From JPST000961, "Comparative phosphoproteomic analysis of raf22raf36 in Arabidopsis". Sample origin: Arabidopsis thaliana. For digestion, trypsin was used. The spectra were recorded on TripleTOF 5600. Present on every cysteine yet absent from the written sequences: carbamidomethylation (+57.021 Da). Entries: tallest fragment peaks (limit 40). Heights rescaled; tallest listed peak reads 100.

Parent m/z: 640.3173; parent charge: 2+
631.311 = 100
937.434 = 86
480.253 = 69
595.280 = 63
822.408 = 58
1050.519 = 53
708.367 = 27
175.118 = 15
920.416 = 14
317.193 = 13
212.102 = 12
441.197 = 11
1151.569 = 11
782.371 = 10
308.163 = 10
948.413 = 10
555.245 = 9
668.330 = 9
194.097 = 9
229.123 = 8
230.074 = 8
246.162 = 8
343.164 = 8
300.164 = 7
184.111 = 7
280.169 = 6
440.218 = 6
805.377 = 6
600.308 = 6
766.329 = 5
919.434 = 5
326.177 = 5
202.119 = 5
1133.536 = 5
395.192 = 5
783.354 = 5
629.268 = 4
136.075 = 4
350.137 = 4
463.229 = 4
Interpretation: QTIDNLDYAAR
Match confidence: very strong
Calculated monoisotopic mass: 1278.6204 Da | Intensity explained: 85% | Backbone bonds with an ion: 9 of 10 | Peptide ends: one end was not made by the enzyme
Annotation:
631.311 = 100 p-H2O^2+
937.434 = 86 y(8)
480.253 = 69 y(4)
595.280 = 63 y(5)
822.408 = 58 y(7)
1050.519 = 53 y(9)
708.367 = 27 y(6)
175.118 = 15 y(1)
920.416 = 14 y(8)-NH3
317.193 = 13 y(3)
212.102 = 12 b(2)-H2O
441.197 = 11 b(4)-NH3
1151.569 = 11 y(10)
782.371 = 10 b(7)-H2O
308.163 = 10 ?
948.413 = 10 ?
555.245 = 9 b(5)-NH3
668.330 = 9 b(6)-NH3
194.097 = 9 ?
229.123 = 8 ?
230.074 = 8 ?
246.162 = 8 ?
343.164 = 8 ?
300.164 = 7 y(3)-NH3
184.111 = 7 ?
280.169 = 6 ?
440.218 = 6 b(4)-H2O
805.377 = 6 y(7)-NH3
600.308 = 6 ?
766.329 = 5 ?
919.434 = 5 y(8)-H2O
326.177 = 5 ?
202.119 = 5 a(2)
1133.536 = 5 ?
395.192 = 5 ?
783.354 = 5 b(7)-NH3
629.268 = 4 ?
136.075 = 4 immonium Y
350.137 = 4 ?
463.229 = 4 y(4)-NH3